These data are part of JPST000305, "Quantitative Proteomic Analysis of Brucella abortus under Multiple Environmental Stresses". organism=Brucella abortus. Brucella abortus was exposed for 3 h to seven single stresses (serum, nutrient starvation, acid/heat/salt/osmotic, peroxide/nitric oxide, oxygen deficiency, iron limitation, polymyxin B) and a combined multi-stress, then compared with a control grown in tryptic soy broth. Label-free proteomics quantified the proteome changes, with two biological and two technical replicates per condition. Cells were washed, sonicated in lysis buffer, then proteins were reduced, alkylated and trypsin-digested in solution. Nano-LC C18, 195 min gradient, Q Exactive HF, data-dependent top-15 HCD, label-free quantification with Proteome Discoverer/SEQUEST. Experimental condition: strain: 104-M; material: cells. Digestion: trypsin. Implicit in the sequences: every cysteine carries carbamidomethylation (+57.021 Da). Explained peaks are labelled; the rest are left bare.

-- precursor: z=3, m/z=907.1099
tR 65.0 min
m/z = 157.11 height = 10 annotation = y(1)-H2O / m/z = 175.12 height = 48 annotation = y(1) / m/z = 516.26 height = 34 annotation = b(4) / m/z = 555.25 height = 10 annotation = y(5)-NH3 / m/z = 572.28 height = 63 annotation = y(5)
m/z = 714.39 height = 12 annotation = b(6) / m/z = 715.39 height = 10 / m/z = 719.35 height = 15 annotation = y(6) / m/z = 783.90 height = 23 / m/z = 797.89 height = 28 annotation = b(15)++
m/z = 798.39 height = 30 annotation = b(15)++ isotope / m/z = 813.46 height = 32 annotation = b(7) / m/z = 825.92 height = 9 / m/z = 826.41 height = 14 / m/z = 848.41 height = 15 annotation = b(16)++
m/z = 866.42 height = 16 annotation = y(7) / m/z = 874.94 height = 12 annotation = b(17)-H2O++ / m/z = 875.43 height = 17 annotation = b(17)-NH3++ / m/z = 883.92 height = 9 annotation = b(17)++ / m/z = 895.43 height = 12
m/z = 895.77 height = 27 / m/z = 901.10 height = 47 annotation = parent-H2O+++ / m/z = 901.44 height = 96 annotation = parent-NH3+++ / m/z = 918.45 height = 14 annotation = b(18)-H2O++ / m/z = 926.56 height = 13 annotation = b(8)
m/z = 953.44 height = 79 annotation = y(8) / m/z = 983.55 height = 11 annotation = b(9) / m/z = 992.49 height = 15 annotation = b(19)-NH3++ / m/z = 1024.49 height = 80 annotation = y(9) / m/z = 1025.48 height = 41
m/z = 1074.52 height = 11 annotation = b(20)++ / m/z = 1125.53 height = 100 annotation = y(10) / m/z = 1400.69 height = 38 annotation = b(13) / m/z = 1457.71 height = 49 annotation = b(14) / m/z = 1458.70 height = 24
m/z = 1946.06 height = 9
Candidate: RPFDVVVLGMGNDGHTASFFPNADR
Posterior probability: 99%
Could also be: none close
PTMs: none; Chemical formula: C120H179N35O36S; Calculated mass: 2718.2973 Da; Explained intensity: 84%; Bond coverage: 14 of 24; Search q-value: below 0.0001; Protein match: 6-phosphogluconolactonase (pgl, Q578Q8); Residues: 125-149; Protein's organism: Brucella abortus; Measured neutral mass: 2718.308 Da; Stretches of unproven order: R1-D4, M10-D13, P21-D24